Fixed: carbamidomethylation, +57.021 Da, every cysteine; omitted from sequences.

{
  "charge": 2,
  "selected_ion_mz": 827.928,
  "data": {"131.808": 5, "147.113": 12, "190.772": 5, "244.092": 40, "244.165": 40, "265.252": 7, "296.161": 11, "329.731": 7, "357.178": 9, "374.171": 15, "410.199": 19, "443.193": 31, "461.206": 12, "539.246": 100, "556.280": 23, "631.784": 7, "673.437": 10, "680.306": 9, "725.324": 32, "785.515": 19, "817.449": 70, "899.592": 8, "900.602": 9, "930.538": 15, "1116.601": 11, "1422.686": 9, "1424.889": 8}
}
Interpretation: [-17.0265]-QAINEWLPEFSIPK (0.99)
Chemical formula: C79H115N17O22
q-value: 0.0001
Assigned peaks: 147.113: y1; 244.092: NE internal; 244.165: y2; 296.161: b3; 357.178: INE internal; 374.171: PEF internal; 410.199: b4; 461.206: PEFS internal; 539.246: b5; 725.324: b6; 817.449: y7; 930.538: y8; 1116.601: y9

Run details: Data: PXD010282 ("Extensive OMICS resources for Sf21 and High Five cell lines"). Species in the dataset: Spodoptera frugiperda and Trichoplusia ni. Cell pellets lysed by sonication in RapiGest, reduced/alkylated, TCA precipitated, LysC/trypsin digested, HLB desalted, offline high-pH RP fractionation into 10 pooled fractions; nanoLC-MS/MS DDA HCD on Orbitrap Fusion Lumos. Proteolytic enzyme: trypsin. Charge deconvolution was applied to those fragments whose charge was readable.